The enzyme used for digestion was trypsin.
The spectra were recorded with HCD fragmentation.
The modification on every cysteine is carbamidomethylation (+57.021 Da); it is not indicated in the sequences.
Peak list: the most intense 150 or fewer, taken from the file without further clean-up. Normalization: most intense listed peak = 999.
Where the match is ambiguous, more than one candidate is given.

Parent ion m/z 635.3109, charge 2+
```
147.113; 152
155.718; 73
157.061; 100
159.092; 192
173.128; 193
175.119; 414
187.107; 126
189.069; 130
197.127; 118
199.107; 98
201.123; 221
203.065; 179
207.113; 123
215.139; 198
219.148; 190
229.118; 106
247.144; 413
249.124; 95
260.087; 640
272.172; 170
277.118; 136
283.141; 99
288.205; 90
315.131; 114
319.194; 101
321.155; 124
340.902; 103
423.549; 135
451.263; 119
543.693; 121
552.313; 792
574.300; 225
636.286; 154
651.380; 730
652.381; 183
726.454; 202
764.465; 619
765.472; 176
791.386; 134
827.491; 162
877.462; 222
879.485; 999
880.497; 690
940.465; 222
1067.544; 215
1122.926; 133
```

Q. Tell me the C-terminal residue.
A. R = arginine.

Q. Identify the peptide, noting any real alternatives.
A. SDGMDLVTIYR (0.99)

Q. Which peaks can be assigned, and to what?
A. y1 175.119; y3 451.263; y4 552.313; y5 651.380; y6 764.465; y7 879.485; y9 1067.544; b2 203.065; b3 260.087; y2-NH3 321.155; int. VT-CO 173.128; int. GM 189.069; int. TI-H2O 197.127; int. VT 201.123; int. TI 215.139; int. DL 229.118; y5+i 652.381; y6+i 765.472

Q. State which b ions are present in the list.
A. b2 and b3.